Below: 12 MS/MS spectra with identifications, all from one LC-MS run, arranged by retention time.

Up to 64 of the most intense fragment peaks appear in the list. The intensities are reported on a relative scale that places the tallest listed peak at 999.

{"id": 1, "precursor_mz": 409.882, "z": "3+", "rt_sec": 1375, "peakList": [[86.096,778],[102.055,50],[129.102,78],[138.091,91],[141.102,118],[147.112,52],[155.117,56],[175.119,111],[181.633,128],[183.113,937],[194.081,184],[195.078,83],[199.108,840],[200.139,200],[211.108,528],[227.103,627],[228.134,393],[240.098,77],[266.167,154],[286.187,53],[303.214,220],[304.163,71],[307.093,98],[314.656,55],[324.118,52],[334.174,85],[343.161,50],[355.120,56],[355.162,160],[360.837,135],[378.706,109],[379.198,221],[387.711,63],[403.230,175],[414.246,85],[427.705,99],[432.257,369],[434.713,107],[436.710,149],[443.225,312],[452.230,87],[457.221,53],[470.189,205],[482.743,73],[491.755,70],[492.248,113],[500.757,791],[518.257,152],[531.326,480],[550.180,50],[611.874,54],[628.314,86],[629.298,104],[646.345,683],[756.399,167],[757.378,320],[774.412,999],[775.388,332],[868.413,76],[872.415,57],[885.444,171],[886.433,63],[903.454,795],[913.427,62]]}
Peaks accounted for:
86.10 → Imm-L/I
102.06 → Imm-E
129.10 → y1-H2O
147.11 → y1
199.11 → internal PE-CO
200.14 → a2
211.11 → b2-NH3
227.10 → internal PE
228.13 → b2
266.17 → y4²⁺
286.19 → y2-NH3
303.21 → y2
334.17 → y8³⁺
343.16 → internal QDV
355.16 → internal PEQ
378.71 → y6-H2O²⁺
379.20 → y6-NH3²⁺
387.71 → y6²⁺
414.25 → y3-H2O
432.26 → y3
443.23 → y7-H2O²⁺
452.23 → y7²⁺
470.19 → internal PEQD
491.76 → y8-H2O²⁺
492.25 → y8-NH3²⁺
500.76 → y8²⁺
531.33 → y4
756.40 → y6-H2O
757.38 → y6-NH3
774.41 → y6
885.44 → y7-H2O
886.43 → y7-NH3
903.45 → y7
ID: LNPEQDVERK
Assignment confidence: 0.99

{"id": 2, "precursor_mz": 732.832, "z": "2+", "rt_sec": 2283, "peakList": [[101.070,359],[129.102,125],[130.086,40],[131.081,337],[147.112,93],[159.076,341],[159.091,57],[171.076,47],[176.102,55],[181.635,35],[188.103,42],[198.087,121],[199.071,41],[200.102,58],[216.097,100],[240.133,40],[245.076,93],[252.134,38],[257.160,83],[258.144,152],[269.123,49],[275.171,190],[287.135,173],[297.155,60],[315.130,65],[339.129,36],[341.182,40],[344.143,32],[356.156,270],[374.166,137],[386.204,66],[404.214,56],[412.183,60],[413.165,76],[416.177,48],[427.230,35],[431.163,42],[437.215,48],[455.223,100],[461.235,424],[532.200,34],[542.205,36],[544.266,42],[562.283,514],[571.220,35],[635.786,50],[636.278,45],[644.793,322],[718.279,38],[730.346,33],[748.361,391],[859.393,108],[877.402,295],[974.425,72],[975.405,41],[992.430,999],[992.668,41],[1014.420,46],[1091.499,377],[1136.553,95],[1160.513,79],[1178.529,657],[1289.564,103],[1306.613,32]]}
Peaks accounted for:
101.07 → Imm-Q
129.10 → y1-H2O
130.09 → y1-NH3
131.08 → a2
147.11 → y1
159.08 → b2
159.09 → Imm-W
188.10 → internal QS-CO
198.09 → internal QS-H2O
200.10 → internal AQ
216.10 → internal QS
245.08 → internal DE
257.16 → y2-H2O
258.14 → y2-NH3
269.12 → b3-H2O
275.17 → y2
287.14 → b3
315.13 → internal GEQ
344.14 → internal VDE
356.16 → b4-H2O
374.17 → b4
386.20 → y3-H2O
404.21 → y3
416.18 → internal TGEQ
455.22 → b5-H2O
461.24 → y4
532.20 → internal DEWT
544.27 → y5-H2O
562.28 → y5
644.79 → y11-H2O²⁺
730.35 → y6-H2O
748.36 → y6
859.39 → y7-H2O
877.40 → y7
974.43 → y8-H2O
975.41 → y8-NH3
992.43 → y8
1091.50 → y9
1160.51 → y10-H2O
1178.53 → y10
1289.56 → y11-NH3
ID: SAQSVDEWTGEQK
Assignment confidence: 0.99

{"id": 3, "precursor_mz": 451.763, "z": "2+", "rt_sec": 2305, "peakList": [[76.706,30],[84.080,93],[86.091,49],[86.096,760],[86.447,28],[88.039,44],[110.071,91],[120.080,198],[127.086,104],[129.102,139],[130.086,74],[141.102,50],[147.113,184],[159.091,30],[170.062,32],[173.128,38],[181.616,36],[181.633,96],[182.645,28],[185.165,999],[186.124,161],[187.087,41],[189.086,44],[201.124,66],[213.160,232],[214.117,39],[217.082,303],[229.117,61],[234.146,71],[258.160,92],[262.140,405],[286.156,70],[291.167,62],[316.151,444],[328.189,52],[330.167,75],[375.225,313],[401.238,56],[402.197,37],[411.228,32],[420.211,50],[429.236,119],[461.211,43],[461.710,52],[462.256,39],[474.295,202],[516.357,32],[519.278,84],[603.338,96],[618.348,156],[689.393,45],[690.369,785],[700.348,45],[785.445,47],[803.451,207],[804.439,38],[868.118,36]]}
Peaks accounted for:
84.08 → Imm-K-NH3
86.10 → Imm-L/I
88.04 → Imm-D
129.10 → y1-H2O
130.09 → y1-NH3
147.11 → y1
173.13 → internal LS-CO
185.17 → a2
189.09 → internal SE-CO
201.12 → internal LS
213.16 → b2
217.08 → internal SE
229.12 → internal EV
262.14 → y2
316.15 → internal SEV
328.19 → internal VID
330.17 → internal LSE
375.23 → y3
401.24 → a4
411.23 → b4-H2O
429.24 → b4
474.30 → y4
603.34 → y5
690.37 → y6
785.45 → y7-H2O
803.45 → y7
ID: VLSEVIDK
Assignment confidence: 0.99

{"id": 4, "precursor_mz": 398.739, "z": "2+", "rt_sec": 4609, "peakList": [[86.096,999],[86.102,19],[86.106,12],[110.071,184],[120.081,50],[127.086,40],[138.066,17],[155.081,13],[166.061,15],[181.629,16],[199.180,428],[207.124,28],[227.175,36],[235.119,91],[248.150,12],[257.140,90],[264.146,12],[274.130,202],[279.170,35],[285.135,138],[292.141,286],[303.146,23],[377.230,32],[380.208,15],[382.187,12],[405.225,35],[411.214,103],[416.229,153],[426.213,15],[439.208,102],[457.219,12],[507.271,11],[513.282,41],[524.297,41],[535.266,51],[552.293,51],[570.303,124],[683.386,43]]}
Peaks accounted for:
86.10 → Imm-L/I
110.07 → Imm-H
120.08 → Imm-F
127.09 → internal GP-CO
155.08 → internal GP
199.18 → a2
207.12 → internal PH-CO
227.18 → b2
235.12 → internal PH
257.14 → internal HF-CO
279.17 → y2
285.14 → internal HF
292.14 → internal GPH
382.19 → internal PHF
405.23 → internal IGPH
416.23 → y3
439.21 → internal GPHF
513.28 → y4
570.30 → y5
683.39 → y6
ID: LIGPHFL
Assignment confidence: 0.99

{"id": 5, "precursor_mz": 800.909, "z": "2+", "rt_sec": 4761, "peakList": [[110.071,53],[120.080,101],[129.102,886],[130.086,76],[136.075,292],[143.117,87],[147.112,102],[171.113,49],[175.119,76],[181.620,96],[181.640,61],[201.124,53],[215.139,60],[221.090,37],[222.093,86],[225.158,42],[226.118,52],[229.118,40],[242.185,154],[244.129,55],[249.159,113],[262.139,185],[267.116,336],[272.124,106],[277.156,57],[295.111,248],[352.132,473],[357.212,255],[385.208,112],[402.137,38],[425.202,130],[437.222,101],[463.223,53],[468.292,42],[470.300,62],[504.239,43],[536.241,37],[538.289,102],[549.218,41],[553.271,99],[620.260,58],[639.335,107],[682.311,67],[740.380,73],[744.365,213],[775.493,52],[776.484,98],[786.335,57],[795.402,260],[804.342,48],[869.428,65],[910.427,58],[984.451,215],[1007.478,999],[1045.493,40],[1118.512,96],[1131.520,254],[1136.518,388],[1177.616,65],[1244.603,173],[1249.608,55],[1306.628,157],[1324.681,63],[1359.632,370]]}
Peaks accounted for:
120.08 → Imm-F
129.10 → y1-H2O
130.09 → y1-NH3
136.08 → Imm-Y
147.11 → y1
225.16 → b2-NH3
242.19 → b2
244.13 → y2-H2O
262.14 → y2
357.21 → b3
425.20 → y3
470.30 → b4
538.29 → y4
639.34 → y5
740.38 → y6
744.37 → y12²⁺
869.43 → y7
984.45 → y8
1131.52 → y9
1244.60 → y10
1359.63 → y11
ID: LKDLFDETTLYDK
Assignment confidence: 0.99

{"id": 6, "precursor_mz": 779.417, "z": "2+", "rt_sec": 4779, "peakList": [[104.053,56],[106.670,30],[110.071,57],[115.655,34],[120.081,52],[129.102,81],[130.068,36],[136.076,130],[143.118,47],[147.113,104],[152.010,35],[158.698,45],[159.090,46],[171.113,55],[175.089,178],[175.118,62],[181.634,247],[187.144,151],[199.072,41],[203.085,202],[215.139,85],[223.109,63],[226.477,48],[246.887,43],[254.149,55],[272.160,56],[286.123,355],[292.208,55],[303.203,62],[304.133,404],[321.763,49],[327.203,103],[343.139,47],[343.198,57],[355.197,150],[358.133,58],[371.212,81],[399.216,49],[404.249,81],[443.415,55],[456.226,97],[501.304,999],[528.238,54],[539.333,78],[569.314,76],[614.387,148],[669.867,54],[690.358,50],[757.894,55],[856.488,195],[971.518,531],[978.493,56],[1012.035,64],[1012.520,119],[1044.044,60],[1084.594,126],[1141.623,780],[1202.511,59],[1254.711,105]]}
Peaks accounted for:
104.05 → Imm-M
129.10 → y1-H2O
143.12 → internal LG-CO
147.11 → y1
171.11 → internal LG
175.09 → a2
187.14 → internal TL-CO
203.09 → b2
215.14 → internal TL
254.15 → internal TLG-H2O
272.16 → internal TLG
286.12 → b3-H2O
303.20 → y3
304.13 → b3
343.20 → internal ATLG
355.20 → internal PTGV
404.25 → y4
456.23 → b5-H2O
501.30 → y5
569.31 → b6-H2O
614.39 → y6
669.87 → y13-NH3²⁺
856.49 → y8
971.52 → y9
1084.59 → y10
1141.62 → y11
1254.71 → y12
ID: MATLGIDNQLPTGVK
Assignment confidence: 0.99

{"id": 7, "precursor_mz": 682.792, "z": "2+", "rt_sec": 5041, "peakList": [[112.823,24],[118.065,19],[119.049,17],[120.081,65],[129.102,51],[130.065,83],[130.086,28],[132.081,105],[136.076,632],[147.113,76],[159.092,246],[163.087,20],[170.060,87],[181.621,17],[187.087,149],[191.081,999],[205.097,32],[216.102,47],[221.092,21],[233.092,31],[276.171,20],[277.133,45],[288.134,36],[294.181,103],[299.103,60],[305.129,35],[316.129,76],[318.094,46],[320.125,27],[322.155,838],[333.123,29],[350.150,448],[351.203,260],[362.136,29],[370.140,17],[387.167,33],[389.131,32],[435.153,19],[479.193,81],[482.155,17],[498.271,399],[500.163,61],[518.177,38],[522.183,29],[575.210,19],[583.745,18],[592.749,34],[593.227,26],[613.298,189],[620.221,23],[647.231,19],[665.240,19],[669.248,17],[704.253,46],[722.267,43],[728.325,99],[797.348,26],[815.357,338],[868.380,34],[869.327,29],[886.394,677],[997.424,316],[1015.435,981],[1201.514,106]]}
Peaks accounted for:
120.08 → Imm-F
129.10 → y1-H2O
130.09 → y1-NH3
136.08 → Imm-Y
147.11 → y1
159.09 → Imm-W
205.10 → internal FG
276.17 → y2-H2O
288.13 → internal WE-CO
294.18 → y2
316.13 → internal WE
318.09 → internal SDD
320.13 → internal DFG
322.16 → a2
350.15 → b2
351.20 → y3
387.17 → internal WEA
389.13 → internal ASDD
435.15 → internal DDFG
479.19 → b3
498.27 → y4
592.75 → y10-NH3²⁺
613.30 → y5
728.33 → y6
797.35 → y7-H2O
815.36 → y7
868.38 → y8-H2O
886.39 → y8
997.42 → y9-H2O
1015.44 → y9
1201.51 → y10
ID: YWEASDDFGFK
Assignment confidence: 0.99

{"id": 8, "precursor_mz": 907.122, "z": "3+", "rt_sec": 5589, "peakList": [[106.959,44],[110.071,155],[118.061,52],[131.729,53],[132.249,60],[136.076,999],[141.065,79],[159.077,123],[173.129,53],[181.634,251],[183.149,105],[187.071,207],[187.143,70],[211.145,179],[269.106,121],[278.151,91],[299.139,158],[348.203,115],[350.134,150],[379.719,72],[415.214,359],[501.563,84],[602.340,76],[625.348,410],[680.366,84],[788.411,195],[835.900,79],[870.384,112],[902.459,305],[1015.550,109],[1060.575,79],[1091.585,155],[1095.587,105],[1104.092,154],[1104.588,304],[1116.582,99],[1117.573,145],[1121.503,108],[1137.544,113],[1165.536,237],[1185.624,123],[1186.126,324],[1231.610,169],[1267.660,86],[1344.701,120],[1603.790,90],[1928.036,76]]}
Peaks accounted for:
110.07 → Imm-H
136.08 → Imm-Y
159.08 → a2
183.15 → internal PL-CO
187.07 → b2
211.15 → internal PL
269.11 → internal HM
278.15 → y2
348.20 → internal PIH
350.13 → b3
415.21 → y3
625.35 → y5
788.41 → y6
870.38 → b7
902.46 → y7
1015.55 → y8
1060.58 → y18²⁺
1095.59 → y19-NH3²⁺
1104.09 → y19²⁺
1104.59 → y19²⁺ M+1
1116.58 → y9
1165.54 → b10
1185.62 → y20²⁺
1186.13 → y20²⁺ M+1
1231.61 → y10
1344.70 → y11
1603.79 → b14
ID: GEYYSNRPPTPLLDTINYPIHMK
Assignment confidence: 0.99

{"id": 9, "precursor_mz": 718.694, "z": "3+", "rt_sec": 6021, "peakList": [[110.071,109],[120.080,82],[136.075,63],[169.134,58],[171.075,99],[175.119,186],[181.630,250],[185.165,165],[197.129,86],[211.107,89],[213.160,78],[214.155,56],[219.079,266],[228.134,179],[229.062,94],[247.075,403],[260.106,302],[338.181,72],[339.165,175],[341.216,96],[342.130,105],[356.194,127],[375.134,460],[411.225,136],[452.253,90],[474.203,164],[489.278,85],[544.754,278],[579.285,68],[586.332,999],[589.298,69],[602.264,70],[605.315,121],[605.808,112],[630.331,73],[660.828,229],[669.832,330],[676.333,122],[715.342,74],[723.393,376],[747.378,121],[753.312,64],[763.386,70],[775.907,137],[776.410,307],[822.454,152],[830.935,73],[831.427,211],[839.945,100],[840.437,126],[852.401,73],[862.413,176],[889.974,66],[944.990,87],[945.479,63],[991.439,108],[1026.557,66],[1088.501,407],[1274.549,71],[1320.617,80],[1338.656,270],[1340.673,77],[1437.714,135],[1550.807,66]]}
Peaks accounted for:
175.12 → y1
185.17 → a2
213.16 → b2
544.75 → y9²⁺
589.30 → y4
676.33 → y5
747.38 → y6
862.41 → y7
991.44 → y8
1088.50 → y9
1274.55 → y11
ID: VLSAPVVDVDAPEDASWIDR
Assignment confidence: 0.90

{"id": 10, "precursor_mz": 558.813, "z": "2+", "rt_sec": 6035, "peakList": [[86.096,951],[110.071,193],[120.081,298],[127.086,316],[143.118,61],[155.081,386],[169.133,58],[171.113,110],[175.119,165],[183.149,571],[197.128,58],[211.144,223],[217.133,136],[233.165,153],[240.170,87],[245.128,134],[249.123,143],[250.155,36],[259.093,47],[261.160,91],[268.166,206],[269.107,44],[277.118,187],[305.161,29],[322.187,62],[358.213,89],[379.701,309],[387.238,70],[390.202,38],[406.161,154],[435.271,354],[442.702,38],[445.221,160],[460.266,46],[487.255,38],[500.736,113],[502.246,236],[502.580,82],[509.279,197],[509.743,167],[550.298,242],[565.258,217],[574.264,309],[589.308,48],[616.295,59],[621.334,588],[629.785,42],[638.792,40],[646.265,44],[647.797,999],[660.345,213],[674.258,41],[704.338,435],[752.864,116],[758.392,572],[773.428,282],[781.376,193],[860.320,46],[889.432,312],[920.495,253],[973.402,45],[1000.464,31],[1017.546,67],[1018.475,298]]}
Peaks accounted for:
86.10 → Imm-L/I
120.08 → Imm-F
169.13 → a2
175.12 → y1
197.13 → b2
358.21 → internal PFL
460.27 → y3
509.28 → y8²⁺
550.30 → prec-NH3²⁺
589.31 → y4
660.35 → y5
773.43 → y6
920.50 → y7
1017.55 → y8
ID: VPFLAEWVR
Assignment confidence: 0.99

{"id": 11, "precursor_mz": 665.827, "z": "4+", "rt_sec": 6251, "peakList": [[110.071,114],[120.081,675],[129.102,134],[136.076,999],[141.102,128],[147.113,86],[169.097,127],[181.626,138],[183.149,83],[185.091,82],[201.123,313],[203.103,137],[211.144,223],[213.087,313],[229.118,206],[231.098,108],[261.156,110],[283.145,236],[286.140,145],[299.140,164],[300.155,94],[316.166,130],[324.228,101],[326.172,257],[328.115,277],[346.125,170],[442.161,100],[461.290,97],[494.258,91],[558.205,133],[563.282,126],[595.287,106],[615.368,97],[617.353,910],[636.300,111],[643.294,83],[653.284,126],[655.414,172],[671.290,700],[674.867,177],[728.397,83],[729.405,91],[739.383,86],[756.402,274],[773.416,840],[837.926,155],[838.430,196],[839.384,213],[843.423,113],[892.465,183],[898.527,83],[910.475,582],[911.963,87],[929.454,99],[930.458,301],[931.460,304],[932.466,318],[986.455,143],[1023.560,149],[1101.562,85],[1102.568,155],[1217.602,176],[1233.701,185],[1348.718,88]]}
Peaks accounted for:
110.07 → Imm-H
120.08 → Imm-F
129.10 → y1-H2O
136.08 → Imm-Y
141.10 → internal PA-CO
147.11 → y1
169.10 → internal PA
183.15 → internal LP-CO
201.12 → internal IS
203.10 → a2
211.14 → internal LP
213.09 → b2-H2O
229.12 → internal DL
231.10 → b2
261.16 → y2
316.17 → internal PAF
324.23 → internal PLI
326.17 → internal PDL
328.12 → b3-H2O
346.13 → b3
442.16 → internal YYD
461.29 → internal PLIH
494.26 → internal PDLPA
558.21 → b5
563.28 → y5
617.35 → y11²⁺
643.29 → a6
653.28 → b6-H2O
671.29 → b6
674.87 → y12²⁺
756.40 → y13²⁺
773.42 → y7
837.93 → y14²⁺
838.43 → y14²⁺ M+1
839.38 → b8
892.47 → y8-H2O
910.48 → y8
986.46 → b9
1023.56 → y9
1233.70 → y11
1348.72 → y12
ID: TEDPDLPAFYYDPLIHPISNTNK
Assignment confidence: 0.99

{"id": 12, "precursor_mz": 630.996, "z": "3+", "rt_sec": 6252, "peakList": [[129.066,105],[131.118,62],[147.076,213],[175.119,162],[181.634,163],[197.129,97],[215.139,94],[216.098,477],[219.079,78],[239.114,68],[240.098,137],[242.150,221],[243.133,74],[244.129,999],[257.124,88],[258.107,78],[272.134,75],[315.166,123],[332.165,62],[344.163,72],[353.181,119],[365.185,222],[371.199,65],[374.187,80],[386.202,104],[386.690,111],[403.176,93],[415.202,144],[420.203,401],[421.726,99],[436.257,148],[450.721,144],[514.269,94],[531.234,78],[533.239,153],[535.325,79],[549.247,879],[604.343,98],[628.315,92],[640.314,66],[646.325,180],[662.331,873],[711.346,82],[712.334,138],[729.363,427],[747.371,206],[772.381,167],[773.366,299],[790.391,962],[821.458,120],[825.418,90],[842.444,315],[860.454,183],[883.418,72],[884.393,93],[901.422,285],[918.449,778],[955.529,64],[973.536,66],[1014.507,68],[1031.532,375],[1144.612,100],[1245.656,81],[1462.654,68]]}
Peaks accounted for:
175.12 → y1
197.13 → internal LT-H2O
215.14 → internal LT
216.10 → b2
219.08 → internal AM(+15.99)
242.15 → internal LQ
243.13 → internal LE
257.12 → internal QQ
272.13 → y2-NH3
315.17 → b3
332.17 → internal AM(+15.99)L
386.20 → b4
386.69 → y6-H2O²⁺
403.18 → y3-NH3
420.20 → y3
450.72 → y7-H2O²⁺
531.23 → y4-H2O
533.24 → b5
549.25 → y4
628.32 → b6-H2O
646.33 → b6
662.33 → y5
729.36 → b7-H2O
747.37 → b7
772.38 → y6-H2O
773.37 → y6-NH3
790.39 → y6
842.44 → b8-H2O
860.45 → b8
901.42 → y7-NH3
918.45 → y7
955.53 → b9-H2O
973.54 → b9
1014.51 → y8-NH3
1031.53 → y8
1144.61 → y9
1245.66 → y10
ID: TNVAM(+15.99)LTILQQLEMNR
Assignment confidence: 0.99

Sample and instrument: The analysed material came from Arabidopsis thaliana. The sample: genotype: DCS3 overexpression (HA tag); treatment: immunoprecipitation bait DCS3 (HA tag). The enzyme used for digestion was trypsin. Mass spectrometer: Orbitrap Fusion. Fragmentation method: HCD.